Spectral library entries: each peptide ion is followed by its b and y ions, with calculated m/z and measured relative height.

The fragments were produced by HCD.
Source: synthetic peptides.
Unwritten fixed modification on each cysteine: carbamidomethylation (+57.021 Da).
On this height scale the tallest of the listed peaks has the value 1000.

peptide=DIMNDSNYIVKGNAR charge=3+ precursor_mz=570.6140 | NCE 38
```
644.384	1000 y6
757.468	709 y7
417.220	697 y4
545.315	671 y5
229.118	343 b2
920.531	342 y8
175.119	323 y1
1034.574	193 y9
1121.606	153 y10
561.307	109 y10++
460.769	88 y8++
675.842	80 y12++
618.820	73 y11++
1236.633	72 y11
360.199	64 y3
517.791	27 y9++
273.161	24 y5++
246.156	21 y2
322.696	19 y6++
```

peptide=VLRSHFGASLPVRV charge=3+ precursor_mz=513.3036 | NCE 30
```
470.309	1000 y4
593.352	549 b5
399.224	468 b7++
798.483	410 y8
478.259	391 b9++
670.425	373 y6
434.743	346 b8++
370.714	195 b6++
297.180	188 b5++
741.462	172 y7
583.393	163 y5
235.658	141 y4++
534.801	96 b10++
719.917	68 y13++
371.235	65 y7++
945.552	61 y9
473.279	38 y9++
1068.595	37 b10
118.086	35 y1
868.479	33 b8
797.442	33 b7
663.375	33 y12++
373.256	28 y3
740.420	21 b6
955.511	20 b9
213.160	14 b2
274.187	13 y2
```

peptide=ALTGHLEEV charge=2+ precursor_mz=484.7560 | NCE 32
```
784.384	1000 y7
118.086	840 y1
185.128	719 b2
722.383	626 b7
851.426	527 b8
480.257	315 b5
593.341	306 b6
626.314	245 y5
683.336	198 y6
247.129	90 y2
897.468	81 y8
489.255	50 y4
286.176	42 b3
```

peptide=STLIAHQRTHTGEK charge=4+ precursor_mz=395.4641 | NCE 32
```
582.797	1000 y10++
147.113	759 y1
547.279	469 y9++
639.339	345 y11++
434.225	272 y4
333.177	211 y3
189.087	198 b2
478.749	160 y8++
388.867	143 y10+++
435.234	143 b12+++
365.188	114 y9+++
454.259	95 b8++
276.155	84 y2
```

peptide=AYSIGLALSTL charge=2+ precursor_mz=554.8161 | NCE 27
```
233.150	1000 y2
132.102	981 y1
504.303	651 y5
235.108	594 b2
320.182	486 y3
322.140	354 b3
676.366	309 b7
605.329	238 b6
```

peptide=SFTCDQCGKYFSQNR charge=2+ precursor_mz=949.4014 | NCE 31
```
832.351	1000 y13++
814.384	938 y6
651.321	637 y5
504.252	593 y4
999.501	575 y8
1159.531	508 y9
781.827	480 y12++
235.108	313 b2
1287.590	299 y10
644.299	229 y10++
1402.617	186 y11
611.213	180 b5
336.155	170 b3
175.119	166 y1
942.479	161 y7
1247.482	160 b10
701.812	159 y11++
289.162	156 y2
905.885	130 y14++
899.302	99 b7
1394.550	98 b11
417.220	97 y3
739.272	95 b6
1562.647	91 y12
1084.419	80 b9
496.186	27 b4
956.324	25 b8
```

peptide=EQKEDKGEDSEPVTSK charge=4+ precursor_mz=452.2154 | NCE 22
```
531.314	1000 y5
266.160	954 y5++
638.270	485 b11++
335.193	301 y3
573.749	231 b10++
425.849	119 b11+++
530.233	117 b9++
434.261	113 y4
686.797	75 b12++
630.273	53 b5
234.145	49 y2
258.108	48 b2
147.113	37 y1
```

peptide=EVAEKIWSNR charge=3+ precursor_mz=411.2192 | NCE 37
```
562.273	1000 y4
675.357	627 y5
376.194	398 y3
175.119	162 y1
803.452	140 y6
402.230	64 y6++
289.162	55 y2
932.495	18 y7
502.270	15 y8++
229.118	14 b2
466.751	6 y7++
```

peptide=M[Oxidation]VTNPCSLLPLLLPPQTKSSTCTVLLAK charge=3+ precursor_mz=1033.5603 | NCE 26
```
815.945	1000 y15++
1319.240	986 y24++
247.111	401 b2
462.202	255 b4
1090.640	225 y20++
348.159	212 b3
1630.883	187 y15
1376.261	152 y25++
1426.785	151 y26++
1190.698	130 y22++
872.487	117 y16++
1147.182	113 y21++
1270.713	108 y23++
919.401	73 b8
1468.790	71 b13
1079.577	50 y10
992.544	45 y9
929.029	43 y17++
444.318	37 y4
147.113	37 y1
218.150	32 y2
```

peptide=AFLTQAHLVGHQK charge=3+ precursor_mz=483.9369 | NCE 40
```
147.113	1000 y1
219.113	633 b2
469.252	366 y4
568.320	351 y5
681.404	349 y6
818.463	335 y7
275.171	312 y2
559.807	234 y10++
889.500	204 y8
445.254	146 y8++
412.230	121 y3
409.735	96 y7++
138.089	68 y2++
```

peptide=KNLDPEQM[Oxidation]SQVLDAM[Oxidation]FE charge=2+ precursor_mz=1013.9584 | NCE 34
```
471.256	1000 b4
295.129	576 y2
643.806	421 b11++
442.164	373 y3
594.272	237 b10++
697.352	204 b6
793.380	175 b14++
757.861	168 b13++
356.229	159 b3
825.410	159 b7
1286.604	150 b11
148.060	138 y1
1187.536	122 b10
972.445	116 b8
486.726	115 b8++
530.242	93 b9++
513.201	83 y4
1399.689	83 b12
1059.478	78 b9
243.145	63 b2
741.312	51 y6
866.898	38 b15++
628.228	36 y5
840.381	28 y7
568.309	24 b5
```